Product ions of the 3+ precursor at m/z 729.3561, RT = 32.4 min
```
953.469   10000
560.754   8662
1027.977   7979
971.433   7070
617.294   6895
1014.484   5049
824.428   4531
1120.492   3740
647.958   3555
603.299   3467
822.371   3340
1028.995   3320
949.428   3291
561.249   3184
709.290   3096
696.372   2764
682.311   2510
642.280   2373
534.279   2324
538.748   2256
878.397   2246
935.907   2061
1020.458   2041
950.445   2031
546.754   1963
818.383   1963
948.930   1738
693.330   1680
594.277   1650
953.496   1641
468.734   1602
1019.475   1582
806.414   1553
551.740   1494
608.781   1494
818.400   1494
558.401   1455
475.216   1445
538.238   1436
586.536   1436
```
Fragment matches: 468.734 y8-NH3 2+, 475.216 b9 2+, 551.740 b11-H2O 2+, 560.754 b11 2+, 608.781 b12-NH3 2+, 617.294 b12 2+, 696.372 y6, 806.414 y7-H2O, 818.383 b8, 824.428 y7, 935.907 b17 2+, 949.428 b9, 953.469 y8, 971.433 b18 2+, 1014.484 y18 2+, 1019.475 b19-NH3 2+, 1027.977 b19 2+, 1120.492 b11
Candidate sequences:
  GTSDTKDLMGNIEQNEHAII: very high
PTMs: none | Molecular formula: C90H148N26O35S | Theoretical neutral mass: 2185.0321 Da | Precursor mass error: +6.6 ppm | Matched intensity: 59% | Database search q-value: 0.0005 | Protein match: Macrophage mannose receptor 1 (Mrc1, Q61830) | Position in protein: 1437-1456 | Organism: Mus musculus | Observed mass: 2185.046 Da | Residues the ladder does not order: G1-T2, S3-L8, G10-N11, N15-H17

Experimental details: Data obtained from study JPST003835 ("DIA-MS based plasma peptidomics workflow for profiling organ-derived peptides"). The sample under study is from Mus musculus. Conditions of this sample: material: plasma; extract: endogenous peptide extract. There was no protease digestion in this experiment. Analysis was carried out on timsTOF HT.